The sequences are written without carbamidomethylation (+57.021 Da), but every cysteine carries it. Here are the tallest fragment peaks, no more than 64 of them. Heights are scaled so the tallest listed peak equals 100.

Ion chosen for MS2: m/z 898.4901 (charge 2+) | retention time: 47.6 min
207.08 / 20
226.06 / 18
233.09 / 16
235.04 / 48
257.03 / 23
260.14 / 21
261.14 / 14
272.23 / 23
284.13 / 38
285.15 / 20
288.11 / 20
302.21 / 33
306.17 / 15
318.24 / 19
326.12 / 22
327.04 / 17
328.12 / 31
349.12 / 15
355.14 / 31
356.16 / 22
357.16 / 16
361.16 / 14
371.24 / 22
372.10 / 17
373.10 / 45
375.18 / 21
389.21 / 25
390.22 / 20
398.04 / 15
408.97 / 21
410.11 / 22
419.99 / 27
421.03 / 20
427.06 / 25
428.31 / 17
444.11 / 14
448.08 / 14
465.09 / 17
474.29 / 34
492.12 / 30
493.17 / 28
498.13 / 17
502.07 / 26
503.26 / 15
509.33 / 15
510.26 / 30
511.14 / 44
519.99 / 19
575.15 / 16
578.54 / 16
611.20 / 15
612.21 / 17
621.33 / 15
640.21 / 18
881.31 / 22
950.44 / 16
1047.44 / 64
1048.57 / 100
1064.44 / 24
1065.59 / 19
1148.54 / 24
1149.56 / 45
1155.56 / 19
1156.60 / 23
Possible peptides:
1. YAANVETPLLILHGER, probability 99%
PTMs: none | Explained intensity: 20% | Bonds covered: 9 of 15 | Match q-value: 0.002 | Source protein: Uncharacterized peptidase YuxL (yuxL, P39839) | Neutral mass: 1794.966 Da | Order taken from the database: Y1-A2, V5-E6, G14-R16
Interpreted peaks: y3 = 361.16, y4 = 498.13, y5 = 611.20, y8 = 950.44, y9 = 1047.44, y10 = 1148.54, b2 = 235.04, b3 = 306.17, b4 = 419.99, b3-H2O = 288.11, b5-NH3 = 502.07, a2 = 207.08

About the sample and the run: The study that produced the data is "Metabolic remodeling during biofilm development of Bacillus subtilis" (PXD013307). Species of origin: Bacillus subtilis subsp. subtilis NCIB 3610 = ATCC 6051 = DSM 10. Experimental condition: strain: NCIB 3610; material: pellicle biofilm cells; time: 32 h. The protease used was trypsin. Fragmentation by HCD. The fragment scans are low resolution (about ±0.5 m/z).